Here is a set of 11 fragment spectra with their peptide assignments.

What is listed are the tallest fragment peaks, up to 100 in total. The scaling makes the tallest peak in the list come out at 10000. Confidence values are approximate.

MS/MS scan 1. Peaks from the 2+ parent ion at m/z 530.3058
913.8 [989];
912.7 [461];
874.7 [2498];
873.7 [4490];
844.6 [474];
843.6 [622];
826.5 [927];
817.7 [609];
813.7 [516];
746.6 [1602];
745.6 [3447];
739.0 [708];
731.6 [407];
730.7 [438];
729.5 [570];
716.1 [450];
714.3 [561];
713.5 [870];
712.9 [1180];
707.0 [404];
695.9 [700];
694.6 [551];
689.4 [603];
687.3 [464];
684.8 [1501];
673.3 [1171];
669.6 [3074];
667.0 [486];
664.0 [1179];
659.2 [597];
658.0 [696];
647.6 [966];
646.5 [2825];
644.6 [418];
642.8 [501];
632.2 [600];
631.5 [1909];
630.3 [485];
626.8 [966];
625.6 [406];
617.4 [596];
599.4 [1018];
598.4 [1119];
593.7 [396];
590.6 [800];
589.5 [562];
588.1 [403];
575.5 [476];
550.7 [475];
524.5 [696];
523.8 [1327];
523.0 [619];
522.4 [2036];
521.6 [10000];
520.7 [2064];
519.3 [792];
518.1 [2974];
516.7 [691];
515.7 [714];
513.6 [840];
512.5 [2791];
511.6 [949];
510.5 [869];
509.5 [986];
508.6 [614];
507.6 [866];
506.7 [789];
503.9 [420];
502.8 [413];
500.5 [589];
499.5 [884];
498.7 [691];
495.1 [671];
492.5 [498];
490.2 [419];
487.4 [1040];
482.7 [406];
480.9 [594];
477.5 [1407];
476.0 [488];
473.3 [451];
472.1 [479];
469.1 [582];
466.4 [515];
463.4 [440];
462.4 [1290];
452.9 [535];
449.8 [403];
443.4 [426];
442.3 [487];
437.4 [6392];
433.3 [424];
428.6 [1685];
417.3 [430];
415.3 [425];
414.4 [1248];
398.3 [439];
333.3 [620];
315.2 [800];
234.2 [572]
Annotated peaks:
521.6 → precursor-H2O++
437.4 → y8++
873.7 → y8
745.6 → y7
646.5 → y6
874.7 → y8 isotope
746.6 → y7 isotope
462.4 → y4
414.4 → b4
598.4 → b6
647.6 → y6 isotope
826.5 → b8
333.3 → y3
234.2 → y2
463.4 → y4 isotope
415.3 → b4 isotope
Leading candidate: SVQVIAEVSK
Reliability: very high, 99%
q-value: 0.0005
Precursor neutral mass: 1058.597 Da

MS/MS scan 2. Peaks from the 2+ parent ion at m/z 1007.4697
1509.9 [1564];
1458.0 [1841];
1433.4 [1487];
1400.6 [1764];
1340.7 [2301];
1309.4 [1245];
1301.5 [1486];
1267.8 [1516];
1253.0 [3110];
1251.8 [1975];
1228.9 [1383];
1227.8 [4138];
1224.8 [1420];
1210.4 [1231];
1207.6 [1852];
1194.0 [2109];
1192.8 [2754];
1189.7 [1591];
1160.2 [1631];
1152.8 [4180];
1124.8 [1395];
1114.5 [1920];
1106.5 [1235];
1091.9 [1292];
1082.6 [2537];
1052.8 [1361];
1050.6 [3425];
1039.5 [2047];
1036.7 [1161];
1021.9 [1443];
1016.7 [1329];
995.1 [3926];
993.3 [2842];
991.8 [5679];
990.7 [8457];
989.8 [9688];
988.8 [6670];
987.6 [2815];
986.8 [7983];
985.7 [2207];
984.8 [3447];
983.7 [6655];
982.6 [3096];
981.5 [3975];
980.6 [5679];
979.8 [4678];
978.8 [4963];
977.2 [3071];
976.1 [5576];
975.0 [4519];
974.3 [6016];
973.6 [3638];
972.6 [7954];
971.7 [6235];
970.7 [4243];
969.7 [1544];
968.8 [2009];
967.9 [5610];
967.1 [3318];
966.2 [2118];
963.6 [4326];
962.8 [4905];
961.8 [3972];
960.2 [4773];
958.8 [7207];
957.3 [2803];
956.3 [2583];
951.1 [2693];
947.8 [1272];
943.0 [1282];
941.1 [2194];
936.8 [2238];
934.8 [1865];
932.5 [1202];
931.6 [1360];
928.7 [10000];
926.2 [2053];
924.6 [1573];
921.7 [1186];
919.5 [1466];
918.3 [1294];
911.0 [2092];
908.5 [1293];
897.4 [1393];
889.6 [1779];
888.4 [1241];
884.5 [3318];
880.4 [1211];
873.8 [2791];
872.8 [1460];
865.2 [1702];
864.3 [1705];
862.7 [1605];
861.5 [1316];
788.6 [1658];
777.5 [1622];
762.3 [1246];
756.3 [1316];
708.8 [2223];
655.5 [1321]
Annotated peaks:
928.7 → y16++
1152.8 → b11
1227.8 → y10
961.8 → y8
1340.7 → y11
1251.8 → b12
862.7 → y7
924.6 → b9
1509.9 → b14
1228.9 → y10 isotope
Leading candidate: ASPSSEDIHEVVEEEQTK
Reliability: high, 90%
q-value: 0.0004
Precursor neutral mass: 2012.925 Da

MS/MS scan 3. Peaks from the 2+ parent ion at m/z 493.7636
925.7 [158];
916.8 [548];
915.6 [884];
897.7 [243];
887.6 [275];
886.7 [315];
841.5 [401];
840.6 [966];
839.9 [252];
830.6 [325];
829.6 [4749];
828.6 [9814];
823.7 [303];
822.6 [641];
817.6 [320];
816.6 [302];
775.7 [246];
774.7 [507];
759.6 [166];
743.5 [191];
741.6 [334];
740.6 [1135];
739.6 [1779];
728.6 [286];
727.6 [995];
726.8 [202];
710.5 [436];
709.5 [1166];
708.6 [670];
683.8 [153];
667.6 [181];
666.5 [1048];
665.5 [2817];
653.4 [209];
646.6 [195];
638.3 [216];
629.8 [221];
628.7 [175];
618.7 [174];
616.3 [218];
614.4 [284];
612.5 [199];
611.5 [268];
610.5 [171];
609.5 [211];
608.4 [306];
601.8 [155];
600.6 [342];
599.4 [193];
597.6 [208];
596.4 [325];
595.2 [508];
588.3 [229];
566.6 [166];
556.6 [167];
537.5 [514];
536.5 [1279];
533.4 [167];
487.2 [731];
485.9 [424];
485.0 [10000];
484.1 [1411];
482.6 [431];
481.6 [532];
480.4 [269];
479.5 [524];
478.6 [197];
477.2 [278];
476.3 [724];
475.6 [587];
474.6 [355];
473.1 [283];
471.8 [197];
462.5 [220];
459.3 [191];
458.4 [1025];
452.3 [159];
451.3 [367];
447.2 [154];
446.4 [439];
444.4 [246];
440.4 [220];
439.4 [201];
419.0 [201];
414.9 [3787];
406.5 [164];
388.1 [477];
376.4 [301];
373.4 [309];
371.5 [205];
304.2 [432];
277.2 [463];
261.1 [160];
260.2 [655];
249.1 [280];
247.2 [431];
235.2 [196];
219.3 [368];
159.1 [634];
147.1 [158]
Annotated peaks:
485.0 → precursor-H2O++
828.6 → y6
829.6 → y6 isotope
414.9 → y6++
665.5 → y5
536.5 → y4
709.5 → b6-H2O
666.5 → y5 isotope
458.4 → y7++
727.6 → b6
840.6 → b7
915.6 → y7
822.6 → b7-H2O
159.1 → b2
916.8 → y7 isotope
537.5 → y4 isotope
710.5 → b6-H2O isotope
304.2 → b3-H2O
841.5 → b7 isotope
451.3 → b4
373.4 → y3
823.7 → b7-H2O isotope
728.6 → b6 isotope
614.4 → b5
Leading candidate: ASYEYLLK
Reliability: very high, 99%
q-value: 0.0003
Precursor neutral mass: 985.513 Da

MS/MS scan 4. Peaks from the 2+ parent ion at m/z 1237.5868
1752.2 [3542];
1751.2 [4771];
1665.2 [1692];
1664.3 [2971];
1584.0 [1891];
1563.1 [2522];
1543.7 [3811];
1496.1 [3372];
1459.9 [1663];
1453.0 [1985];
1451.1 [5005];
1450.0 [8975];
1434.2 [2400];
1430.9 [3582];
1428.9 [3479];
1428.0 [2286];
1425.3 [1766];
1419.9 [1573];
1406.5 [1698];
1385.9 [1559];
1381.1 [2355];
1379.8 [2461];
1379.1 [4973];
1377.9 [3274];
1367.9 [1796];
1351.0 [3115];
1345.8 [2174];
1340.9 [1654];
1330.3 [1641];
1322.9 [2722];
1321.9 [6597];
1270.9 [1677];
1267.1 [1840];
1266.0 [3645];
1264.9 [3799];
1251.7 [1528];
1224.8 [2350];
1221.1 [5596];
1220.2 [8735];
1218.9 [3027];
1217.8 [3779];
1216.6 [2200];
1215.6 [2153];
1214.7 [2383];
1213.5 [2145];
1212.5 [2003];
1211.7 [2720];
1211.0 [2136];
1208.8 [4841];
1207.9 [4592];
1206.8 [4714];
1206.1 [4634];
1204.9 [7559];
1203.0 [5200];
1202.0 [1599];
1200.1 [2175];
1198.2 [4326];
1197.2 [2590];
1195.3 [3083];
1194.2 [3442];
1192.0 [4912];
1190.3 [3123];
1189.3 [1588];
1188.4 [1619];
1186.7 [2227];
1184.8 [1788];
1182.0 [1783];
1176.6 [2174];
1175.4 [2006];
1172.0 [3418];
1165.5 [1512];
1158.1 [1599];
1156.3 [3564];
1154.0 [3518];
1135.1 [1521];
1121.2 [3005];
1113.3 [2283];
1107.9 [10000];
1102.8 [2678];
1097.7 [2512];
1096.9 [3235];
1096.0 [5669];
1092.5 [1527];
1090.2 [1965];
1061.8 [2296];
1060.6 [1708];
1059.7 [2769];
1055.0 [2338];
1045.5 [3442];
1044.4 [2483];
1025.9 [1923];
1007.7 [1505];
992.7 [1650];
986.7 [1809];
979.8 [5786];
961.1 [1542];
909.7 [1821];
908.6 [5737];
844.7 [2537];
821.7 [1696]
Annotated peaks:
1107.9 → y11
1450.0 → y14
1321.9 → y13
979.8 → y10
908.6 → y9
1451.1 → y14 isotope
1751.2 → y17
1206.8 → y12
1752.2 → y17 isotope
1154.0 → b11
1496.1 → b14
1322.9 → y13 isotope
1563.1 → y15
1025.9 → b10
909.7 → y9 isotope
1367.9 → b13
821.7 → y8
1251.7 → b12-NH3
1092.5 → y21++
1007.7 → b10-H2O
Leading candidate: FSGGFDISTIQDVQASGNM(ox)SALGR
Reliability: high, 90%
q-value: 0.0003
Precursor neutral mass: 2473.159 Da

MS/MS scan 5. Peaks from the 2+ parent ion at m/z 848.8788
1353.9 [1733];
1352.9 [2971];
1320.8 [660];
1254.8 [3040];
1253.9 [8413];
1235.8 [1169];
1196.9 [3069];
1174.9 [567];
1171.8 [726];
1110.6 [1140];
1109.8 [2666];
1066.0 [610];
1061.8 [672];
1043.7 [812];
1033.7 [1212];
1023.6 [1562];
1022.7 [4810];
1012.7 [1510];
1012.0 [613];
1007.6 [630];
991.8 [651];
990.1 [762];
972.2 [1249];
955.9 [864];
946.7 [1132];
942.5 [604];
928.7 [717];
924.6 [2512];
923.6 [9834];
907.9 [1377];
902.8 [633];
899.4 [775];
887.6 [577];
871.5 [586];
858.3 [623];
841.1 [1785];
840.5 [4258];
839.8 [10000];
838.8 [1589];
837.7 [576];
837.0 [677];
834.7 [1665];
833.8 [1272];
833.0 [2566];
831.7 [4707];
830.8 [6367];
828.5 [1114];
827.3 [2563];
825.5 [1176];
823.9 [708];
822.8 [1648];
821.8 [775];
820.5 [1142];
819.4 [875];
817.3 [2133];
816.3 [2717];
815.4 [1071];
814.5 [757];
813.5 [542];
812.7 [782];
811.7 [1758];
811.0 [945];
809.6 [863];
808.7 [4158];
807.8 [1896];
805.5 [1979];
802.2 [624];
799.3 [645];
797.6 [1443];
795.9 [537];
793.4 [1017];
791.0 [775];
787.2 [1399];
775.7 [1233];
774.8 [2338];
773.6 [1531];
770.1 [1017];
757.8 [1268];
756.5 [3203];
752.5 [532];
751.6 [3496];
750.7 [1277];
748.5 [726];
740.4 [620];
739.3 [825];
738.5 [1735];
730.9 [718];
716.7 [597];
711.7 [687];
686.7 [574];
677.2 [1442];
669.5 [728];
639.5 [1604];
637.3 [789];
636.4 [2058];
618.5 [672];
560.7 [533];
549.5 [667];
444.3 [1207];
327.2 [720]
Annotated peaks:
839.8 → precursor-H2O++
923.6 → y9
1253.9 → y13
1022.7 → y10
751.6 → y7
756.5 → b9-H2O
1196.9 → y12
1254.8 → y13 isotope
1352.9 → y14
1109.8 → y11
924.6 → y9 isotope
774.8 → b9
636.4 → y6
1353.9 → y14 isotope
1023.6 → y10 isotope
677.2 → y14++
775.7 → b9 isotope
444.3 → b5
1235.8 → y13-H2O
1110.6 → y11 isotope
946.7 → b11
770.1 → y16++
1043.7 → b12-H2O
637.3 → y6 isotope
928.7 → b11-H2O
1061.8 → b12
549.5 → y5
1320.8 → b15
752.5 → y7 isotope
Leading candidate: SAGEVGSSVATDSGDTEK
Reliability: very high, 99%
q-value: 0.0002
Precursor neutral mass: 1695.743 Da

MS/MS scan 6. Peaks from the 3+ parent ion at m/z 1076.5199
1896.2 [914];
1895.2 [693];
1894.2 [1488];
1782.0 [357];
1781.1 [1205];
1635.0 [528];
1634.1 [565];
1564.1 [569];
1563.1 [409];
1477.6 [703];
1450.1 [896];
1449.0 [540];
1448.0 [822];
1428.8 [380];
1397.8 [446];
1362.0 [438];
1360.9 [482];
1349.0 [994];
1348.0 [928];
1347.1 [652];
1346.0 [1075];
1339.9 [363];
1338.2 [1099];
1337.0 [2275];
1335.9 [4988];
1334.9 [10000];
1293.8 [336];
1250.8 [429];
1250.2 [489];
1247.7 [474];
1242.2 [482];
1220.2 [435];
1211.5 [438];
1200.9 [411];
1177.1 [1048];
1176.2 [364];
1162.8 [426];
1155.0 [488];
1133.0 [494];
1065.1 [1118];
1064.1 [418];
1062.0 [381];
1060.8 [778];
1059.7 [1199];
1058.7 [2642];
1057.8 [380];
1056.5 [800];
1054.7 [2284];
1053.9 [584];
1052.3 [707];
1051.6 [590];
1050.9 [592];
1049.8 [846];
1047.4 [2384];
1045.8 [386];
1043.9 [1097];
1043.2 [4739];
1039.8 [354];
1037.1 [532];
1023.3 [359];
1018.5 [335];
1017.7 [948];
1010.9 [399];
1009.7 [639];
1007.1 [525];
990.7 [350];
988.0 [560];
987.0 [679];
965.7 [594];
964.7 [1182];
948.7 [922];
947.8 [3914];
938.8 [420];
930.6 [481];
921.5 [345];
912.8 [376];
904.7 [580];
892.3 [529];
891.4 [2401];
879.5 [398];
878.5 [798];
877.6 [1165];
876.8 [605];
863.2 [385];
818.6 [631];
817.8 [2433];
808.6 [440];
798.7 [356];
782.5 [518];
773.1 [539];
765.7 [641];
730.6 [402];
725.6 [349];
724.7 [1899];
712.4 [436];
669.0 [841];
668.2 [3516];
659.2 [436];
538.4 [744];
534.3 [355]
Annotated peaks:
1334.9 → y12
1335.9 → y12 isotope
947.8 → b18++
668.2 → y12++
817.8 → b16++
891.4 → b17++
724.7 → y13++
1894.2 → b18
1781.1 → b17
964.7 → b9
877.6 → b8
1346.0 → b26++
1017.7 → y19-H2O++
1348.0 → y25++
1448.0 → y13
878.5 → b8 isotope
538.4 → y4
1895.2 → b18 isotope
765.7 → y7
1009.7 → y9
965.7 → b9 isotope
1634.1 → b16
1449.0 → y13 isotope
1635.0 → b16 isotope
1133.0 → y21++
1563.1 → b15
730.6 → b7
1782.0 → b17 isotope
534.3 → b5
Leading candidate: VDGDFPVFSPDGESIAFIPDLDEGGIYVTR
Reliability: high, 90%
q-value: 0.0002
Precursor neutral mass: 3226.538 Da

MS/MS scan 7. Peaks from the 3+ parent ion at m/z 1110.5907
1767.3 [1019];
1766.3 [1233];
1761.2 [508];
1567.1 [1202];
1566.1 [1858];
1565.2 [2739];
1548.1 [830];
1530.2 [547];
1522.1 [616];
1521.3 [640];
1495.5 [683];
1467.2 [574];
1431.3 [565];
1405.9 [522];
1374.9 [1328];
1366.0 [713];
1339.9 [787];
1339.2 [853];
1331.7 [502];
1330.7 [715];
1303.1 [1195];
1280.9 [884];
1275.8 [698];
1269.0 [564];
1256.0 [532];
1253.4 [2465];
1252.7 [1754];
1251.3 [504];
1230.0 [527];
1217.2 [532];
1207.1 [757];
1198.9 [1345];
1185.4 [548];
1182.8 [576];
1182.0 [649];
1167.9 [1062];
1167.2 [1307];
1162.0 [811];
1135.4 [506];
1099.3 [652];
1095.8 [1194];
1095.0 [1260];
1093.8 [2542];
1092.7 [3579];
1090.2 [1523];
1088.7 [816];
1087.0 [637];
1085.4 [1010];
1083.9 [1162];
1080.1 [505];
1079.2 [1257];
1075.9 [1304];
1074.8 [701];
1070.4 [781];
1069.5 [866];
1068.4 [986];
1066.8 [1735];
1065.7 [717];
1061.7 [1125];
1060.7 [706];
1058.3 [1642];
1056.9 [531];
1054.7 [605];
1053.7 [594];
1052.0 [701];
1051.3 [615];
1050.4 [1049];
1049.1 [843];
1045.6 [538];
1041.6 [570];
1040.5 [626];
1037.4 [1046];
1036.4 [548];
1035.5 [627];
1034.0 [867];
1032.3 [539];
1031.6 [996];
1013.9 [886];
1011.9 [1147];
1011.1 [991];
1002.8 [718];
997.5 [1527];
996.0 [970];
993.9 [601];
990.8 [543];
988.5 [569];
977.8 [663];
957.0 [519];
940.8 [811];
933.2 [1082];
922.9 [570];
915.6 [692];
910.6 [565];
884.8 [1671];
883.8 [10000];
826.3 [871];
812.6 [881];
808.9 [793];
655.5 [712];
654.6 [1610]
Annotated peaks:
883.8 → b10 or y17++
1092.7 → b12-H2O
1565.2 → b17
1093.8 → b12-H2O isotope
1566.1 → b17 isotope
654.6 → y6
1167.2 → y23++
1766.3 → y17
933.2 → y18++
1767.3 → y17 isotope
812.6 → y8
1034.0 → y20++
940.8 → y9
655.5 → y6 isotope
1182.0 → y11
1182.8 → y11 isotope
1530.2 → b32++
Leading candidate: IVSAVLGSVGNLPGSNVPM(ox)GPADLQQGTPLTAPR
Reliability: high, 90%
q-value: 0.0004
Precursor neutral mass: 3328.750 Da

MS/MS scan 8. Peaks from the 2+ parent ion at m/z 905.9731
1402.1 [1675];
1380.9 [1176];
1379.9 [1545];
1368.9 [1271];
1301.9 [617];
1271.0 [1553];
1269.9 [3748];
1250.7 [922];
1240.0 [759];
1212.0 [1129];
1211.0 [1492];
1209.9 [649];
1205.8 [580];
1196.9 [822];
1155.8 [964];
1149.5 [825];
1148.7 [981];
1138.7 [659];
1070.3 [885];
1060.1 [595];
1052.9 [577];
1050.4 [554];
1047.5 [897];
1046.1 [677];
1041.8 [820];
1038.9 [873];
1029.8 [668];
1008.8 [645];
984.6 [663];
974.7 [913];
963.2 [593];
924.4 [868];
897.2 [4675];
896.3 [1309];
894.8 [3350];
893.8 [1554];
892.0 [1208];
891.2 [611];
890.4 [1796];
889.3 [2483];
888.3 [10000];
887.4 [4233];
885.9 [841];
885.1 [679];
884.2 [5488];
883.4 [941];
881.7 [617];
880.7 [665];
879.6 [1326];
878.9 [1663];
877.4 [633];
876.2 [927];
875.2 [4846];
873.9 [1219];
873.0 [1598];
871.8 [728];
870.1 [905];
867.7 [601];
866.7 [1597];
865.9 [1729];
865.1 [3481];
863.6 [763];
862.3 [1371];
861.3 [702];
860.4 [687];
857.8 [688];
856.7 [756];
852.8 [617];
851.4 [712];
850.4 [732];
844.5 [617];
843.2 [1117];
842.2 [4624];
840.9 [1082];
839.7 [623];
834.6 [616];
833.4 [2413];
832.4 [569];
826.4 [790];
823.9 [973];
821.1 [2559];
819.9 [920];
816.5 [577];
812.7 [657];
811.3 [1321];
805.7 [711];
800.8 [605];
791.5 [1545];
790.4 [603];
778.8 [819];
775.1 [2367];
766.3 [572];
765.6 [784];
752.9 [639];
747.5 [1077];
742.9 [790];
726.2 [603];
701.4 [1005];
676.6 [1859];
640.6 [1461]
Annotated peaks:
897.2 → precursor-H2O++
1269.9 → y11
894.8 → y8
676.6 → y6
1271.0 → y11 isotope
1368.9 → y12
747.5 → y7
1155.8 → y10
1041.8 → y9
1138.7 → y10-NH3
1205.8 → b11-NH3
Leading candidate: LTDLVNNM(ox)FASSTLLR
Reliability: high, 90%
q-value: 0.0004
Precursor neutral mass: 1809.932 Da

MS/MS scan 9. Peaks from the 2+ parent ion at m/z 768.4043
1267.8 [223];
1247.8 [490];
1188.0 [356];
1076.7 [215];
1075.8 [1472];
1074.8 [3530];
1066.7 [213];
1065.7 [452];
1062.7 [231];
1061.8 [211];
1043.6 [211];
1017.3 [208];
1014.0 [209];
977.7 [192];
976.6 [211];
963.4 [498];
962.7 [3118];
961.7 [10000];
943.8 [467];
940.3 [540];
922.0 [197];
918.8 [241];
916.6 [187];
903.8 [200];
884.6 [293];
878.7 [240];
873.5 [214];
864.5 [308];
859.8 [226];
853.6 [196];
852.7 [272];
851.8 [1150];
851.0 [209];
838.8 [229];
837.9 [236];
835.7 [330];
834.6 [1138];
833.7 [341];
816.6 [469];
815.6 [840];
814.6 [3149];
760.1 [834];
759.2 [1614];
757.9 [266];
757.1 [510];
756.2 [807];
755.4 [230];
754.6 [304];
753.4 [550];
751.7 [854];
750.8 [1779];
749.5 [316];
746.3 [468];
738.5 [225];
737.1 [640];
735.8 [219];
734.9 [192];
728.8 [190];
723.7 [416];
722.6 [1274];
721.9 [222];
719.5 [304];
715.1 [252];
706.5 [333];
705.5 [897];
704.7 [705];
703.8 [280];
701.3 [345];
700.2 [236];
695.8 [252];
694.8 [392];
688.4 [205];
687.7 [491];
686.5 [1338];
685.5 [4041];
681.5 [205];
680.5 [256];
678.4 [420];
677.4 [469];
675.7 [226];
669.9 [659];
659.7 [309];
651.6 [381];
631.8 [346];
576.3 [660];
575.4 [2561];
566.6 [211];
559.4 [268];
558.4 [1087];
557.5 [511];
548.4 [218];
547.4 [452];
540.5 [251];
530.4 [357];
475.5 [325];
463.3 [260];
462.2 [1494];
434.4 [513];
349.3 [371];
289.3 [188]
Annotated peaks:
961.7 → y7
685.5 → y5
1074.8 → y8
814.6 → y6
962.7 → y7 isotope
575.4 → b5
462.2 → b4
1075.8 → y8 isotope
686.5 → y5 isotope
722.6 → b6
851.8 → b7
834.6 → b7-NH3
558.4 → b5-NH3
705.5 → b6-NH3
815.6 → y6 isotope
704.7 → b6-H2O
576.3 → b5 isotope
434.4 → a4
557.5 → b5-H2O
1247.8 → b10
547.4 → a5
723.7 → b6 isotope
349.3 → b3
833.7 → b7-H2O
706.5 → b6-NH3 isotope
835.7 → b7-NH3 isotope
475.5 → y3
852.7 → b7 isotope
559.4 → b5-NH3 isotope
463.3 → b4 isotope
1061.8 → b9
289.3 → y2
Leading candidate: FSNLIFEPLWNR
Reliability: very high, 99%
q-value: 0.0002
Precursor neutral mass: 1534.794 Da

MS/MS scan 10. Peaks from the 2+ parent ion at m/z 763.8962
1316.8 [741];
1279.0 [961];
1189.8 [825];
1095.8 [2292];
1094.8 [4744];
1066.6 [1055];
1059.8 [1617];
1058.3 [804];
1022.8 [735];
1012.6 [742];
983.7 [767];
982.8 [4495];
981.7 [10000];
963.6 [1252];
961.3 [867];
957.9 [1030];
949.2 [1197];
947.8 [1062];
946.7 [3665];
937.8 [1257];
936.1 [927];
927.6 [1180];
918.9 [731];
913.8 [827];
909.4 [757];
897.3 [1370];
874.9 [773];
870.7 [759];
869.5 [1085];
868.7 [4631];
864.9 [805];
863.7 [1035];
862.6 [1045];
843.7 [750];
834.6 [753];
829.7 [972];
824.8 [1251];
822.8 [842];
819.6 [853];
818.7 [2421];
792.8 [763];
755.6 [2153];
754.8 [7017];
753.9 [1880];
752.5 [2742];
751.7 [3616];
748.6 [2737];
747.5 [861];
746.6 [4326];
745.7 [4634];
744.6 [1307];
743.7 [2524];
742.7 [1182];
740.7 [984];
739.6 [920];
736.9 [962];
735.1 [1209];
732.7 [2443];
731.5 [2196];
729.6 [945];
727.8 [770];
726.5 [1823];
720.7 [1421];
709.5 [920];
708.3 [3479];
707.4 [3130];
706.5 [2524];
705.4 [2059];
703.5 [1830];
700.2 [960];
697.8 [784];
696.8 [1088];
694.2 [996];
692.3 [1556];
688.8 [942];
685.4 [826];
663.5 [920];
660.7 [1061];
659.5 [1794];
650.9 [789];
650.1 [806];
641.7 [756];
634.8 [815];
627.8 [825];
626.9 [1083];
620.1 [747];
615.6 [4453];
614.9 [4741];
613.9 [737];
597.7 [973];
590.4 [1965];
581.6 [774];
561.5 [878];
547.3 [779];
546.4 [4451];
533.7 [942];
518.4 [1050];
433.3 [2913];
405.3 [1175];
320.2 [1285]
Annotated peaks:
754.8 → precursor-H2O++
946.7 → y8
707.4 → y12++
703.5 → y6
692.3 → b6-NH3
947.8 → y8 isotope
1066.6 → b9
1316.8 → y11
Leading candidate: LPQELQDEISQAR
Reliability: high, 90%
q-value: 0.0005
Precursor neutral mass: 1525.778 Da

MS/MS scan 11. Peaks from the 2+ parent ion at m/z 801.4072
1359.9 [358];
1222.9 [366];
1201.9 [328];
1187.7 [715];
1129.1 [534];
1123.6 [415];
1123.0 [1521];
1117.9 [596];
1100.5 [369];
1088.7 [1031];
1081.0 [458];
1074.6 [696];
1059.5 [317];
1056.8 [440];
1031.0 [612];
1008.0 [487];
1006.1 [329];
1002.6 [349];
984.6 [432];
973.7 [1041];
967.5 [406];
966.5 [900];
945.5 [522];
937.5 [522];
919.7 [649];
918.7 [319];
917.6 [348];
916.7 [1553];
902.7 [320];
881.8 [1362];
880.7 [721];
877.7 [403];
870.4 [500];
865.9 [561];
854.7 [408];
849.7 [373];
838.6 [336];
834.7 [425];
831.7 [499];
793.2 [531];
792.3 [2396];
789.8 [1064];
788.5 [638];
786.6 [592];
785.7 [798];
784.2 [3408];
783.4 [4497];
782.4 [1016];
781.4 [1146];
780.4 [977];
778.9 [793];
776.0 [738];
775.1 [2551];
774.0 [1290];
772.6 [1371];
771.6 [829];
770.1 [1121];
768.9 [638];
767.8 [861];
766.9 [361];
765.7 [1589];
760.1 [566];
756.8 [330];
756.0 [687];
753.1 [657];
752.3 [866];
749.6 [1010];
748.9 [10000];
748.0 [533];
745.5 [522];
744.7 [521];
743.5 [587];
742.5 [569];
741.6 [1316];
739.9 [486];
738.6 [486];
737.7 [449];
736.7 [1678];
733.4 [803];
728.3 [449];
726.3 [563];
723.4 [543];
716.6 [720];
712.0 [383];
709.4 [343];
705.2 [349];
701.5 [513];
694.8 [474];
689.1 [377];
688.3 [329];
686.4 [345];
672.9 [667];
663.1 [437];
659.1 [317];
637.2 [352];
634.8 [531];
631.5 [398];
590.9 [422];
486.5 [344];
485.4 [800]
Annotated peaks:
916.7 → y10
772.6 → y8
973.7 → y11
1088.7 → y12
485.4 → y5
1187.7 → y13
743.5 → b8
701.5 → y7
984.6 → b11-H2O
1002.6 → b11
917.6 → y10 isotope
Leading candidate: ITTVVDGGSATDPGSPK
Reliability: high, 90%
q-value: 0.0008
Precursor neutral mass: 1600.800 Da

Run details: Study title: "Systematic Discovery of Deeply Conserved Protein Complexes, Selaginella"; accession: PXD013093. Species: Selaginella moellendorffii. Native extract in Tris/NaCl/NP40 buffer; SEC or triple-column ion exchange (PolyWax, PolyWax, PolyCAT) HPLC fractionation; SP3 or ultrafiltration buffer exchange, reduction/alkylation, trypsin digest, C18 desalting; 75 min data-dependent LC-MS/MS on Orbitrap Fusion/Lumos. Enzyme used for proteolysis: trypsin. Spectra from Orbitrap Fusion Lumos. The fragment scans are low resolution (about ±0.5 m/z).